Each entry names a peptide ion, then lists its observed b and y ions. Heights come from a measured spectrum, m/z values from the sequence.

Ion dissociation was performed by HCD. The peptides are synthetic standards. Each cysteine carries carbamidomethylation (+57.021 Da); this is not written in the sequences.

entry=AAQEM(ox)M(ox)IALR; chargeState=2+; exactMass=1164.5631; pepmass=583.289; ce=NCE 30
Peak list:
143.081:256(b2)  175.119:488(y1)  271.140:354(b3)
288.203:488(y2)  359.240:805(y3)  383.701:195(y6(2+))
400.183:134(b4)  448.222:207(y7(2+))  472.324:281(y4)
512.252:792(y8(2+))  547.770:244(y9(2+))  619.360:402(y5)
766.395:634(y6)  895.438:1000(y7)  1023.496:232(y8)

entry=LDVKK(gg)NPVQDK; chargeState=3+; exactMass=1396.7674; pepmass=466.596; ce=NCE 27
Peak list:
147.113:60(y1)  229.118:220(b2)  262.140:80(y2)
293.663:290(y5(2+))  390.198:150(y3)  406.735:70(b6(2+))
471.754:40(y7(2+))  489.267:70(y4)  504.795:40(b8(2+))
535.801:250(y8(2+))  585.336:740(y9(2+))  586.320:600(y5)
642.849:1000(y10(2+))  698.420:30(b5)  700.362:110(y6)
812.462:110(b6)  942.500:80(y7)

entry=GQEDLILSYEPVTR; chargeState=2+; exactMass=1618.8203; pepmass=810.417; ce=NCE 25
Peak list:
175.119:30(y1)  186.087:140(b2)  276.167:40(y2)
315.130:60(b3)  430.157:100(b4)  472.288:320(y4)
543.241:290(b5)  601.330:220(y5)  656.325:310(b6)
764.394:320(y6)  769.409:130(b7)  851.426:780(y7)
856.441:60(b8)  964.510:1000(y8)  1019.504:20(b9)
1077.594:340(y9)  1148.547:30(b10)  1190.678:70(y10)
1305.705:70(y11)  1434.747:50(y12)

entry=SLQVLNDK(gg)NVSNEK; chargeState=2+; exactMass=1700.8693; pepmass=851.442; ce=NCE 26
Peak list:
147.113:70(y1)  201.123:160(b2)  276.155:100(y2)
329.182:820(b3)  390.198:140(y3)  428.250:550(b4)
477.230:450(y4)  541.334:230(b5)  576.299:90(y5)
581.278:50(y9(2+))  637.820:150(y10(2+))  655.377:30(b6)
687.355:220(y11(2+))  690.342:210(y6)  751.384:340(y12(2+))
770.404:40(b7)  778.389:40(b13(2+))  807.926:60(y13(2+))
932.480:260(y7)  1012.542:70(b8)  1047.506:320(y8)
1126.585:50(b9)  1161.549:1000(y9)  1225.654:150(b10)
1274.634:850(y10)  1373.702:430(y11)  1426.729:40(b12)
1501.760:50(y12)

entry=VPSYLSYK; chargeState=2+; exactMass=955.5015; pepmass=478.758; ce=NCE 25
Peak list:
147.113:10(y1)  197.128:50(b2)  397.208:20(y3)
429.224:1000(y7(2+))  510.292:20(y4)  673.356:30(y5)
760.388:150(y6)  857.440:150(y7)

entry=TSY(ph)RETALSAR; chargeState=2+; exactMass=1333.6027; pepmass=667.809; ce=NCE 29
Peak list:
175.119:960(y1)  189.087:80(b2)  246.156:170(y2)
333.188:900(y3)  446.272:660(y4)  517.309:450(y5)
573.769:160(y9(2+))  588.218:150(b4)  617.285:170(y10(2+))
618.357:430(y6)  717.260:370(b5)  747.400:330(y7)
818.308:150(b6)  889.345:160(b7)  1002.429:1000(b8)
1089.461:130(b9)  1160.498:460(b10)

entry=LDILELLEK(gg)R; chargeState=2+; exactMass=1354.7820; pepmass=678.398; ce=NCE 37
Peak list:
175.119:160(y1)  229.118:400(b2)  342.202:390(b3)
417.257:330(y2)  455.286:50(b4)  546.299:300(y3)
584.329:90(b5)  659.383:540(y4)  697.413:20(b6)
772.468:740(y5)  901.510:1000(y6)  1014.594:660(y7)
1127.678:120(y8)  1242.705:90(y9)

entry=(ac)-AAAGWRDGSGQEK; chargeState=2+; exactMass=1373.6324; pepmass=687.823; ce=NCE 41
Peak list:
147.113:480(y1)  185.092:1000(b2)  256.129:350(b3)
276.155:130(y2)  313.151:340(b4)  461.235:50(y4)
499.230:30(b5)  605.289:70(y6)  631.300:40(y12(2+))
655.331:90(b6)  720.316:60(y7)  770.358:180(b7)
827.379:50(b8)  876.417:90(y8)  914.411:60(b9)
971.433:140(b10)  1062.496:60(y9)  1099.492:140(b11)
1119.518:140(y10)  1190.555:80(y11)  1228.534:50(b12)